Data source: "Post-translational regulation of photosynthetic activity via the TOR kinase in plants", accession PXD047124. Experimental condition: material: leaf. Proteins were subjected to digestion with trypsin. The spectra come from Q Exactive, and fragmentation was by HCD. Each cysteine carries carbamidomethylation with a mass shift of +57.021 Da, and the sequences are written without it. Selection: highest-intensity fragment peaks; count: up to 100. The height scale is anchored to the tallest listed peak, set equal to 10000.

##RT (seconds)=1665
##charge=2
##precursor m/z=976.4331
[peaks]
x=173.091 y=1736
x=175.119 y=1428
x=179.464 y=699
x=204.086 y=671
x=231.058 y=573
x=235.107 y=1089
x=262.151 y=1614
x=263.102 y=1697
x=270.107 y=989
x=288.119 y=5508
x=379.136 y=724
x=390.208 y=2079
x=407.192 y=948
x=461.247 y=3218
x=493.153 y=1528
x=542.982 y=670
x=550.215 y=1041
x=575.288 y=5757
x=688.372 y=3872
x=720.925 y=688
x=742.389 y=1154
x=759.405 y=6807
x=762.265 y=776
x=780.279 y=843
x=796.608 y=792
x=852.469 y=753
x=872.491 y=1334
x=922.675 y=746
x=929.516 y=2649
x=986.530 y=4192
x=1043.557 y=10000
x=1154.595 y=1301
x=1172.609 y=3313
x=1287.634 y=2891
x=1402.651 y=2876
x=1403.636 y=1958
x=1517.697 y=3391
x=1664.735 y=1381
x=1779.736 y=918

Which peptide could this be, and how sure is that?
TADFDDDEGGGLALNAQSR, 99%

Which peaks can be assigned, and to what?
y1 = 175.119; y2 = 262.151; y3 = 390.208; y4 = 461.247; y5 = 575.288; y6 = 688.372; y7 = 759.405; y8 = 872.491; y9 = 929.516; y10 = 986.530; y11 = 1043.557; y12 = 1172.609; y13 = 1287.634; y14 = 1402.651; y15 = 1517.697; y16 = 1664.735; b2 = 173.091; b3 = 288.119; b5 = 550.215; y7-NH3 = 742.389; y12-H2O = 1154.595; b3-H2O = 270.107; b7-H2O = 762.265; internal DF-CO = 235.107; internal DF = 263.102; internal DFDD = 493.153

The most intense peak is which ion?
At m/z 1043.557: y11, corresponding to the last 11 residues (GGGLALNAQSR), charge 1+.